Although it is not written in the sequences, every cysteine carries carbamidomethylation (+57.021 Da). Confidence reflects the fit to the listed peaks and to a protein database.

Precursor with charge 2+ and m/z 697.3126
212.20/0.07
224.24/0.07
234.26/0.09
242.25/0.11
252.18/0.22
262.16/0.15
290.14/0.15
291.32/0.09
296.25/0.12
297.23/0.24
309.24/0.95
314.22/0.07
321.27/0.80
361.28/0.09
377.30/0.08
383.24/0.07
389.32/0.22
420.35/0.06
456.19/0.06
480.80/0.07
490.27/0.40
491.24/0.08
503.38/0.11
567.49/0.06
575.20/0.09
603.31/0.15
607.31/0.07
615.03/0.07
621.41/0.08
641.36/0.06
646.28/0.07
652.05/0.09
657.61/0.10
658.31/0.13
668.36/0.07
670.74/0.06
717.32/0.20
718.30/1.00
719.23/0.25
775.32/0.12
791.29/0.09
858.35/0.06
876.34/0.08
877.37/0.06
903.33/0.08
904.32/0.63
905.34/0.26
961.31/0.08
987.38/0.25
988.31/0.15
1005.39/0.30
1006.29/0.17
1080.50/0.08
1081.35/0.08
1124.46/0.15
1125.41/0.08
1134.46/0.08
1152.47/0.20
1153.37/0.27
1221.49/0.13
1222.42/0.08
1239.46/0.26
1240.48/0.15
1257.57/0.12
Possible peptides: {"FR(+10)CEDGETFSK(+8)": "firm, 99%"}
Modifications: a heavy SILAC label on R2 and a heavy SILAC label on K11
Elemental formula: C46[13C]12H86N10[15N]6O21S
Theoretical neutral mass: 1392.6099 Da
Mass error: +0.5 ppm
Intensity explained: 57%
Bonds covered: 8 of 10
Protein match: CCN family member 1 (CCN1, O00622)
Protein's organism: Homo sapiens
Measured neutral mass: 1392.611 Da
Order taken from the database: F1-R2, C3-E4
Fragment annotation: 242.25 (y2), 389.32 (y3), 490.27 (y4), 791.29 (y7), 1080.50 (y9), 314.22 (b2), 603.31 (b4), 718.30 (b5), 775.32 (b6), 904.32 (b7), 1005.39 (b8), 503.38 (b8^2+), 1152.47 (b9), 1239.46 (b10), 224.24 (y2-H2O), 658.31 (y6-H2O), 903.33 (y8-NH3), 296.25 (b2-H2O), 297.23 (b2-NH3), 456.19 (b3-H2O), 987.38 (b8-H2O), 1134.46 (b9-H2O), 1221.49 (b10-H2O), 575.20 (a4), 876.34 (a7), 1124.46 (a9), 491.24 (y4 isotope), 719.23 (b5 isotope), 905.34 (b7 isotope), 988.31 (b8-H2O isotope), 1006.29 (b8 isotope), 1240.48 (b10 isotope)

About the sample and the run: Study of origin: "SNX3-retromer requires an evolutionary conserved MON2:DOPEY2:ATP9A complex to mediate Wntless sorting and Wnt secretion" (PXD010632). This sample is of Homo sapiens origin. Experimental condition: strain: RPE-1; material: cell lysate; extract: GFP nanotrap immunoprecipitation; silac channels: GFP (light), GFP-SNX3 (medium), GFP-SNX12 (heavy). The proteins were cleaved with trypsin. MS2 spectra: CID, acquired on LTQ Orbitrap Velos. Low-resolution MS/MS; allow 0.5 m/z on fragment masses.